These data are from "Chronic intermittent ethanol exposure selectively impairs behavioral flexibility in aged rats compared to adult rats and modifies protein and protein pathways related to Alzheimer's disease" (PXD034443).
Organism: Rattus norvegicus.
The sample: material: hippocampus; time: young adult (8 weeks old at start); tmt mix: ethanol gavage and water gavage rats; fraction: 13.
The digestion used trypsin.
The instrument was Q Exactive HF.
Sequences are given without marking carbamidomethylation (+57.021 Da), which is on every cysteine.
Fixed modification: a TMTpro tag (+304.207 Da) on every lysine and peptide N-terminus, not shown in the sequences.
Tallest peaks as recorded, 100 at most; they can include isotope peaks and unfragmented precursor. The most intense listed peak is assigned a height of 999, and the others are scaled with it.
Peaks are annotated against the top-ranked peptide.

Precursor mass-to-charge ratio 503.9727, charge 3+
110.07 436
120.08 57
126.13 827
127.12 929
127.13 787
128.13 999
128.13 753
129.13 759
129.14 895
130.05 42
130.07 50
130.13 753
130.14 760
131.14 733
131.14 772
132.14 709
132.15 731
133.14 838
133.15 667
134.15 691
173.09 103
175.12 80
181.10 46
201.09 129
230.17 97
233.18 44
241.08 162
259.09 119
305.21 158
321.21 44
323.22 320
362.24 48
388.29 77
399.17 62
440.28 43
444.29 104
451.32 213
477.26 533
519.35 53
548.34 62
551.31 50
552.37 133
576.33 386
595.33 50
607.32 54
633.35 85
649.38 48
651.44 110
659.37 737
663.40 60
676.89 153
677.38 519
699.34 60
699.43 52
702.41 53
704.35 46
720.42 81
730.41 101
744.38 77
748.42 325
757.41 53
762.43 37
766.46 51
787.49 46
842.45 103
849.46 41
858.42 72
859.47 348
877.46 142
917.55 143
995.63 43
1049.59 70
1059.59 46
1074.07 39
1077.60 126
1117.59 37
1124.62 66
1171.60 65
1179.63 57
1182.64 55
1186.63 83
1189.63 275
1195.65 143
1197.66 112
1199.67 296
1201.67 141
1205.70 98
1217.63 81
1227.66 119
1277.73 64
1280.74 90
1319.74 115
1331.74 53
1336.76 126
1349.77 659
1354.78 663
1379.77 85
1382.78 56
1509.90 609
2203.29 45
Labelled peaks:
451.32	y1 +K
552.37	y2 +T
651.44	y3 +V
766.46	y4 +D
1049.59	y6 +PW
859.47	b4
1059.59	b6 +VT
842.45	b4-NH3
1509.90	p
305.21	intact tag
126.13	reporter
127.12	reporter
127.13	reporter
128.13	reporter
128.13	reporter
129.13	reporter
129.14	reporter
130.13	reporter
130.14	reporter
131.14	reporter
131.14	reporter
132.14	reporter
132.15	reporter
133.14	reporter
133.15	reporter
134.15	reporter
Peptide: RPWDVTK [75%] or none of these [25%]
Measured neutral mass: 1508.896 Da